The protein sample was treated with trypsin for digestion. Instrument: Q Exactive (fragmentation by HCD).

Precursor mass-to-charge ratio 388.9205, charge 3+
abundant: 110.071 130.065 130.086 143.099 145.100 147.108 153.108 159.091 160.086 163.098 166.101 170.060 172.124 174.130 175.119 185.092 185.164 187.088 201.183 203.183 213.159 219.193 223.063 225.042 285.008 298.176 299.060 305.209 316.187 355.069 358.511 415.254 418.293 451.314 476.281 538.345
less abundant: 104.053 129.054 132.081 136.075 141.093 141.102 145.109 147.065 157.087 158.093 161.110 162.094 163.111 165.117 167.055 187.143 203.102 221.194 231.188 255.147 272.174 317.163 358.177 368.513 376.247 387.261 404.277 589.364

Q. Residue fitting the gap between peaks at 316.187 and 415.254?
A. gap=99.067; residue=valine (V); residue mass=99.068

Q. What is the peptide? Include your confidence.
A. TTLVVISK[+304.2054]
Confidence in the match: 0.99

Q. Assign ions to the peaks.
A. y1 (451.314) | y2 (538.345) | b2 (203.102) | b3 (316.187) | b4 (415.254) | b2-H2O (185.092) | b3-H2O (298.176) | a4 (387.261)

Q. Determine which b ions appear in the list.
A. b2, b3 and b4.

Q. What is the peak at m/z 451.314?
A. m/z 451.314, ion y1, the last residue (K), charge 1+.

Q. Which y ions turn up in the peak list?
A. y1 and y2.